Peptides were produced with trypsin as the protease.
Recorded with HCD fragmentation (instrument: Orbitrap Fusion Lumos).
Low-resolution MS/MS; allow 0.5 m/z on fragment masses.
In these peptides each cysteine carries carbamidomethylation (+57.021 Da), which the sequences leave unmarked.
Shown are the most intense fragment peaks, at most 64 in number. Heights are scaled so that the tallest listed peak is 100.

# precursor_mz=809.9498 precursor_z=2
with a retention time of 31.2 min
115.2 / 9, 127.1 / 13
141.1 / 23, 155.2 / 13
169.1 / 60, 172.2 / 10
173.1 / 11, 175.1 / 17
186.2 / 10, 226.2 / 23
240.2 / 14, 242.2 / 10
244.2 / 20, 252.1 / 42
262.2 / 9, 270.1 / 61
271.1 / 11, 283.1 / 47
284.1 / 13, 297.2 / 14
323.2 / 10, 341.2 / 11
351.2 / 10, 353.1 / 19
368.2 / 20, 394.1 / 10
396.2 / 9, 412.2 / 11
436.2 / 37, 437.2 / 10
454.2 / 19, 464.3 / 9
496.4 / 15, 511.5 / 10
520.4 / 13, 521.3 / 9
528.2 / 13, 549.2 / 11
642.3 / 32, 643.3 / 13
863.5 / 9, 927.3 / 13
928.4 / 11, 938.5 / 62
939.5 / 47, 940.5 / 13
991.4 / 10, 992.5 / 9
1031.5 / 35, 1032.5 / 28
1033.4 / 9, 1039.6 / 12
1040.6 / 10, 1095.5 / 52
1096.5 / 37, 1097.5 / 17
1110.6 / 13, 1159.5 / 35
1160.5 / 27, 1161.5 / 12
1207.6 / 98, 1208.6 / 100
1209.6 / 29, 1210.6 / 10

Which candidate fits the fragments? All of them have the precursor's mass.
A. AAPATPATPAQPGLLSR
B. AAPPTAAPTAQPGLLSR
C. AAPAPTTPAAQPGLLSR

Answer: A
The b and y ions that match come to 10 for A, 7 for B and 5 for C.

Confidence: 99%
Marked peaks: {"a2": 115.2, "y1": 175.1, "b3": 240.2, "y2-H2O": 244.2, "y2": 262.2, "a4": 283.1, "b5-H2O": 394.1, "b5": 412.2, "y10++": 520.4, "y5-NH3": 528.2, "y6": 642.3, "y6 isotope": 643.3, "y9": 938.5, "y9 isotope": 939.5, "y10": 1039.6, "y10 isotope": 1040.6, "y11": 1110.6, "y12": 1207.6}